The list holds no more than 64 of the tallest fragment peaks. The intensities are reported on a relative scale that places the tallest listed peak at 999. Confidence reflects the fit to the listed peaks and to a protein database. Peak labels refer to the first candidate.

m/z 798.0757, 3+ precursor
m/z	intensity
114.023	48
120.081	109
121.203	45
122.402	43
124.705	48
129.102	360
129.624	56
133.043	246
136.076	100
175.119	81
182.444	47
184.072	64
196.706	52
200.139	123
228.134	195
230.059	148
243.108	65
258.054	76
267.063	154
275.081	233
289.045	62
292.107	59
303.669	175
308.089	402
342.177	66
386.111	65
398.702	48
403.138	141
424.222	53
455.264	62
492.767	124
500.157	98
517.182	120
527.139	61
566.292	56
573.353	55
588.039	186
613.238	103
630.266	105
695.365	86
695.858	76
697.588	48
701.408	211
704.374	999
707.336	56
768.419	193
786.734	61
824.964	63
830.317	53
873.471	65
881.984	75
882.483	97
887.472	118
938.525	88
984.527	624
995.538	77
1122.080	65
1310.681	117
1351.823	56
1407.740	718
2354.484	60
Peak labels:
175.119 → y1+ +R
573.353 → y4+ +LVW
701.408 → y5+ +Q
887.472 → y7+ +AD
984.527 → y8+ +P
492.767 → y8++
1310.681 → y11+ +PTQ
1407.740 → y12+ +P
704.374 → y12++
768.419 → y13++ +K
824.964 → y14++ +L
881.984 → y15++ +N
938.525 → y16++ +I
995.538 → y17++ +N
275.081 → b2+ +C(cam)N
403.138 → b3+ +Q
517.182 → b4+ +N
630.266 → b5+ +I
695.365 → y12-H2O++
873.471 → y15-NH3++
258.054 → b2-NH3+
386.111 → b3-NH3+
500.157 → b4-NH3+
613.238 → b5-NH3+
133.043 → a1+
200.139 → int(NI-CO)
228.134 → int(NI)
243.108 → int(NQ)
342.177 → int(NIN)
424.222 → int(PPTQ)
455.264 → int(NINL)
882.483 → y15++ M+1
Assignment: C(cam)NQNINLKPPTQPADQLVWR [very high, 99%]
Chemical formula: C104H166N32O31S
Calculated monoisotopic mass: 2391.2117 Da
Bonds covered: 13 of 19
Protein: 85/88 kDa calcium-independent phospholipase A2 (Pla2g6, P97819)
Precursor neutral mass: 2391.205 Da
Order not fixed by the main ion series: C1-N2, P10-Q12, A14-D15, L17-W19

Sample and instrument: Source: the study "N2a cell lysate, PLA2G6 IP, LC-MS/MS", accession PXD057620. Derived from Mus musculus. Experimental condition: strain: N2a; material: cell lysate; treatment: PLA2G6 antibody pull-down; medium: DMEM with 10% fetal bovine serum; extract: co-immunoprecipitation, in-gel trypsin digest. Digestion of the proteins employed trypsin. MS2 spectra: HCD, acquired on Q Exactive.